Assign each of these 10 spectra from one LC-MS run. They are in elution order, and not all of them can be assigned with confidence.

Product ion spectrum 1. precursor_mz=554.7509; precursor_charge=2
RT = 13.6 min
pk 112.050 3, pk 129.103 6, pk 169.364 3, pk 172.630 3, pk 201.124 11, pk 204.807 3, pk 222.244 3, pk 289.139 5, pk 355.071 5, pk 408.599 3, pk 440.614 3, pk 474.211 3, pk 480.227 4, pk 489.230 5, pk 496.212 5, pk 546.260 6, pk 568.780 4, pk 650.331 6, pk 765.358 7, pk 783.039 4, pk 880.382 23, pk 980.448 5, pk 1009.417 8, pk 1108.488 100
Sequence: VEDDSRKEM
Assignment confidence: high
Peak labels:
| m/z | ion |
|---|---|
| 880.382 | y7 |
| 201.124 | a2 |
| 1009.417 | y8 |
| 765.358 | y6 |
| 650.331 | y5 |
| 496.212 | y8-H2O²⁺ |
| 480.227 | b8²⁺ |

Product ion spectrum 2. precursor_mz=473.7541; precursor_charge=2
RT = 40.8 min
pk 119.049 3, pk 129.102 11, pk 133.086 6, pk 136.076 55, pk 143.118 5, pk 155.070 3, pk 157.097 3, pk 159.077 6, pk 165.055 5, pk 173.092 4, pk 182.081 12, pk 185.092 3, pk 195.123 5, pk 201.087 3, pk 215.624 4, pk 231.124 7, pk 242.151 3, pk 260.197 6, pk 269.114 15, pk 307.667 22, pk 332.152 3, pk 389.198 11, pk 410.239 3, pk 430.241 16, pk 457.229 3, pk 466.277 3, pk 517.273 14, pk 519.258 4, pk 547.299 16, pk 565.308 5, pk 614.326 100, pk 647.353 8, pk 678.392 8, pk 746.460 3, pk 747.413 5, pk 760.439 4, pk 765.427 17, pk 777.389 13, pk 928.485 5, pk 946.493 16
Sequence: DAIKHISY
Assignment confidence: high
Peak labels:
| m/z | ion |
|---|---|
| 136.076 | imm Y |
| 765.427 | b7 |
| 547.299 | b5-H2O |
| 269.114 | y2 |
| 182.081 | y1 |
| 647.353 | y5 |
| 678.392 | b6 |
| 159.077 | a2 |
| 565.308 | b5 |
| 747.413 | b7-H2O |
| 760.439 | y6 |
| 519.258 | y4 |
| 410.239 | b4-H2O |
| 466.277 | int(KHIS) |
Another precursor seems to contribute: GLYPSPASR/2 at m/z 474.25, with y4 430.241, y5 517.273, y6 614.326, y7 777.389

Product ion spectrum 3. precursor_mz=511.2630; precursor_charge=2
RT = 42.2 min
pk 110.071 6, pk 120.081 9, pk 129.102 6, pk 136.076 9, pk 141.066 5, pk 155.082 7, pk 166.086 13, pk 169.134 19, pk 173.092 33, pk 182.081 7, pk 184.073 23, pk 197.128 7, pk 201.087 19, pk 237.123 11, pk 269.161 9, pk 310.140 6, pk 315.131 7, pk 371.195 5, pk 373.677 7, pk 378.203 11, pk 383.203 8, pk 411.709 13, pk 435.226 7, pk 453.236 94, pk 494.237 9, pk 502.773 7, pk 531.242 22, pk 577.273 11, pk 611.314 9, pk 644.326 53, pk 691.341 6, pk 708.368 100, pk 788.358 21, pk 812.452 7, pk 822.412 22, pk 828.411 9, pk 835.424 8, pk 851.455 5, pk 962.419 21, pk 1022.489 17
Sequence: no peptide assigned
Several fragments fit a peptide of similar m/z: AENPVENHI/2 at m/z 511.75, with b2 201.087, y2 269.161, b3 315.131, y3 383.203, y5 611.314, y6 708.368, y7 822.412

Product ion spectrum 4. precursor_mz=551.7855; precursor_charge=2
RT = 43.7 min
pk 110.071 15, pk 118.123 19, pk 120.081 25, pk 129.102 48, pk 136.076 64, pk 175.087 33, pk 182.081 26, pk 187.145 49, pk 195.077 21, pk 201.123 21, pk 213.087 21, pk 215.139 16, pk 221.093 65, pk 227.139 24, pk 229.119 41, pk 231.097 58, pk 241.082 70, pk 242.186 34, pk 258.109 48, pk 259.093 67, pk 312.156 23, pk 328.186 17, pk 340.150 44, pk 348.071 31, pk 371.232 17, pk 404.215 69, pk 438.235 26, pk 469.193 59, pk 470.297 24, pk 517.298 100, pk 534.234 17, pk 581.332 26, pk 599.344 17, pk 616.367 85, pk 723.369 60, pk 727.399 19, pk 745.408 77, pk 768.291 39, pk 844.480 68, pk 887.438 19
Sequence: EEVEVLKEQ
Assignment confidence: high
Peak labels:
| m/z | ion |
|---|---|
| 517.298 | y4 |
| 616.367 | y5 |
| 745.408 | y6 |
| 241.082 | b2-H2O |
| 404.215 | y3 |
| 844.480 | y7 |
| 259.093 | b2 |
| 469.193 | b4-H2O |
| 231.097 | a2 |
| 258.109 | y2-H2O |
| 340.150 | b3-H2O |
| 229.119 | int(EV) |
| 242.186 | int(LK) |
| 470.297 | int(EVLK) |
| 201.123 | int(EV-CO) |
| 727.399 | y6-H2O |
| 599.344 | y5-NH3 |
| 371.232 | int(LKE) |
| 328.186 | int(VEV) |

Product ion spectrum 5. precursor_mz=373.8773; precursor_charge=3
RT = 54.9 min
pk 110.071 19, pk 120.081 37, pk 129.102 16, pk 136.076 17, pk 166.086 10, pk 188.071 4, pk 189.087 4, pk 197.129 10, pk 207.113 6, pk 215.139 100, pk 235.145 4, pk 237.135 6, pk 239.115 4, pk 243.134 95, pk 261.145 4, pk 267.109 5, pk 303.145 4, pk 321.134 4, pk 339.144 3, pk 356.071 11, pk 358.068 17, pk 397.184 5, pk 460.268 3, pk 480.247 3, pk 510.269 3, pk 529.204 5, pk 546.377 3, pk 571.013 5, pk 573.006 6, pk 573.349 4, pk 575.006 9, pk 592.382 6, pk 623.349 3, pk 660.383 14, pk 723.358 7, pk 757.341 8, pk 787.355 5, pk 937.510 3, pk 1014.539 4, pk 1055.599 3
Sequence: none found

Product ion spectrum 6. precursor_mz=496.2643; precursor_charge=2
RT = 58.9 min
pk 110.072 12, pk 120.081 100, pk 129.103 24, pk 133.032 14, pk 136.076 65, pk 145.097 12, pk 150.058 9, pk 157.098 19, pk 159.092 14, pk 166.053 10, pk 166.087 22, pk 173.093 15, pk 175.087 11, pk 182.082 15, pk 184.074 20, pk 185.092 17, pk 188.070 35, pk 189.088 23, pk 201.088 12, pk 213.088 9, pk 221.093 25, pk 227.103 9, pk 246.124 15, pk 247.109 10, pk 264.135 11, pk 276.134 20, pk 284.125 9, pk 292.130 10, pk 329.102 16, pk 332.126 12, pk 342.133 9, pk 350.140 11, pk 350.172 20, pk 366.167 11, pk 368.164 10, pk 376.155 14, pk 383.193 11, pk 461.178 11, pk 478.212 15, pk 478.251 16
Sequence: no confident match

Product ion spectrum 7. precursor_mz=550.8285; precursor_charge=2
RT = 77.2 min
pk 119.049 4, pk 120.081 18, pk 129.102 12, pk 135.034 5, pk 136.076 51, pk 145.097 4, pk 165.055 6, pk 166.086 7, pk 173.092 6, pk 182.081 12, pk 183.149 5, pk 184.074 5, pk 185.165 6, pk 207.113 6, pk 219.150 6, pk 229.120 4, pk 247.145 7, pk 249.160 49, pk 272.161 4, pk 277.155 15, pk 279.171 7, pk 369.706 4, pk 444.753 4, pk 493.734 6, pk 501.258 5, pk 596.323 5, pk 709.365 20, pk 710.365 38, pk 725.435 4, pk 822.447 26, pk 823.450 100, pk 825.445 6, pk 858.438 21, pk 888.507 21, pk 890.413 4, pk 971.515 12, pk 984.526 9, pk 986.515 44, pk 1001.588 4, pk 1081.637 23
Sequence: unassigned

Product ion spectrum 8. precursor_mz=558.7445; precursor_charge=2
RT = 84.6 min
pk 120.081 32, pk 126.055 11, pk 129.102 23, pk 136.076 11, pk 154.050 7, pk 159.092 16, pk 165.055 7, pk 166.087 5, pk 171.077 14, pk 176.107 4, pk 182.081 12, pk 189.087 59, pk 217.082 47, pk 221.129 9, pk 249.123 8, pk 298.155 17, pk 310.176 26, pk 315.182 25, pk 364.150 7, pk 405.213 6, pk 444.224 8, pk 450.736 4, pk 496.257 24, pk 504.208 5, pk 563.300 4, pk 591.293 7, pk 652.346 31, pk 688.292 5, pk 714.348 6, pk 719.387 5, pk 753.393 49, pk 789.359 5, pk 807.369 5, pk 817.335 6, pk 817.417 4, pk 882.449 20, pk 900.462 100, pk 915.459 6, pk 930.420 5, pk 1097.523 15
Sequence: no confident match
Several fragments fit a peptide of similar m/z: SEFTGVWKY/2 at m/z 558.77, with y1 182.081, b2 217.082, y2 310.176, b3 364.150, y3 496.257, y5 652.346, y6 753.393, b7 807.369, y7 900.462

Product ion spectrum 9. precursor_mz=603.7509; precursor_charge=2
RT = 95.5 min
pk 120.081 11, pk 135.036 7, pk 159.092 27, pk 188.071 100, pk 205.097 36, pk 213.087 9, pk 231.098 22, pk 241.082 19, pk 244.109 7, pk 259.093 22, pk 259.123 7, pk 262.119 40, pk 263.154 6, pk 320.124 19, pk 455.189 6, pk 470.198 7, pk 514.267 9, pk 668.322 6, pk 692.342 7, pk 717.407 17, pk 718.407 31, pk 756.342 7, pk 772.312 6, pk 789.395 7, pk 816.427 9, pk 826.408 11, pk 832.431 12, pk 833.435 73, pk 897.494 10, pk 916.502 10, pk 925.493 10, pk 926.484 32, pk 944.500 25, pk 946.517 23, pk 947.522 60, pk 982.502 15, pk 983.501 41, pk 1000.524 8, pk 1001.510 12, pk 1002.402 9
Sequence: unidentified

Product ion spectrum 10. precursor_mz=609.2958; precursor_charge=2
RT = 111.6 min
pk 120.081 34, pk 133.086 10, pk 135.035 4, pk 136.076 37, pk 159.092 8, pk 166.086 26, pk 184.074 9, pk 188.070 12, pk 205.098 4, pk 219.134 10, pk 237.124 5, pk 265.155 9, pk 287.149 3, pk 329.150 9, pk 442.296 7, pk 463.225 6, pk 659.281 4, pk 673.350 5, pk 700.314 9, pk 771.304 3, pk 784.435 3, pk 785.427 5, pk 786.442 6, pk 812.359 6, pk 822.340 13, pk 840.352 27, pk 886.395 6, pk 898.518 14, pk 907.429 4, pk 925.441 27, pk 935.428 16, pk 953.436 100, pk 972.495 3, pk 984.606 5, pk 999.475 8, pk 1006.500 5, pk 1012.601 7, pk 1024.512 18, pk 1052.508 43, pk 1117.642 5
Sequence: unknown

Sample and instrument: The sample was prepared from Homo sapiens. Recorded for this sample: material: primary tumor tissue (sigmoid colon); clinical group: colon adenocarcinoma; extract: HLA class I peptides (W6/32 immunoprecipitation). Enzyme: none (no digestion step). For these measurements the instrument was Orbitrap Ascend.